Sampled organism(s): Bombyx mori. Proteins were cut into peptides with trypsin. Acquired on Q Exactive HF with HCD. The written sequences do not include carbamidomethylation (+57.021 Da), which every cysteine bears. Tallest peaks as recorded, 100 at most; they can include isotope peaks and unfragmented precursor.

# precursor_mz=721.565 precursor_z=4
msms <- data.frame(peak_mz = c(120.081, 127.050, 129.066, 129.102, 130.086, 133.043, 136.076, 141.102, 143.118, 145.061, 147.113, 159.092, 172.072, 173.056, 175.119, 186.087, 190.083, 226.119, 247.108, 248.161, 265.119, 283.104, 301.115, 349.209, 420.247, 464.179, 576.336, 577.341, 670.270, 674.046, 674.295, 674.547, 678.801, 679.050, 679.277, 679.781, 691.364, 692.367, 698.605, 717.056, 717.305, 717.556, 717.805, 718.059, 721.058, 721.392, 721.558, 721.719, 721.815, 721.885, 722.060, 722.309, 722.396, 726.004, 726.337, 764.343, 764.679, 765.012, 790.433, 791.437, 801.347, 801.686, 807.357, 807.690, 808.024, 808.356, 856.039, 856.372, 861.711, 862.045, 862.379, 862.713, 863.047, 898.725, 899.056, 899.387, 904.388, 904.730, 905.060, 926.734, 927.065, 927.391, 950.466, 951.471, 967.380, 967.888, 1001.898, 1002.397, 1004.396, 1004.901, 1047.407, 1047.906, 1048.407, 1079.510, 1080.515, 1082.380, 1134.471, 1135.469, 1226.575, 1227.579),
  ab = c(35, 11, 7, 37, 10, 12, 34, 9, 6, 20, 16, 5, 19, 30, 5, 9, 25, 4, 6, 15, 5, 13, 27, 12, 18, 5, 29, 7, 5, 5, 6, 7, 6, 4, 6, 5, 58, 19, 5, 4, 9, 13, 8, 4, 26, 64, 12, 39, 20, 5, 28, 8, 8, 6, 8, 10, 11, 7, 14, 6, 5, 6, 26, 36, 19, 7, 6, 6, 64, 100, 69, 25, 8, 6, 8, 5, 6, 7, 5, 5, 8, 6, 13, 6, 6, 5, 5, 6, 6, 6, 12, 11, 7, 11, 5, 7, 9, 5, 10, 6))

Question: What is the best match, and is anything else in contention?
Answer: DGQYEDDRQCDKFFECVDGVATTK - 0.99

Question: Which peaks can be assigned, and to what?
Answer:
y1	147.113
y2	248.161
y3	349.209
y4	420.247
y6	576.336
y7	691.364
y8	790.433
y9	950.466
y10	1079.510
y11	1226.575
y18+++	726.004
y19+++	764.343
y20+++	807.357
y21+++	861.711
b2	173.056
b3	301.115
b4	464.179
b16++	1047.407
b16+++	698.605
y1-H2O	129.102
y1-NH3	130.086
b3-H2O	283.104
a2	145.061
precursor-H2O++++	717.056
precursor-NH3++++	717.305
precursor++++	721.558
internal-GQ	186.087
F immonium	120.081
C(cam) immonium	133.043
Y immonium	136.076
y6 isotope	577.341
y7 isotope	692.367
precursor-NH3++++ isotope	717.556
precursor-NH3++++ 2nd isotope	717.805
precursor-NH3++++ 3rd isotope	718.059
precursor++++ isotope	721.815
precursor++++ 2nd isotope	722.060
precursor++++ 3rd isotope	722.309
y18+++ isotope	726.337
y19+++ isotope	764.679
y19+++ 2nd isotope	765.012
y8 isotope	791.437
y20+++ isotope	807.690
y20+++ 2nd isotope	808.024
y20+++ 3rd isotope	808.356
y21+++ isotope	862.045
y21+++ 2nd isotope	862.379
y21+++ 3rd isotope	862.713
y9 isotope	951.471
b16++ isotope	1047.906
b16++ 2nd isotope	1048.407
y10 isotope	1080.515
y11 isotope	1227.579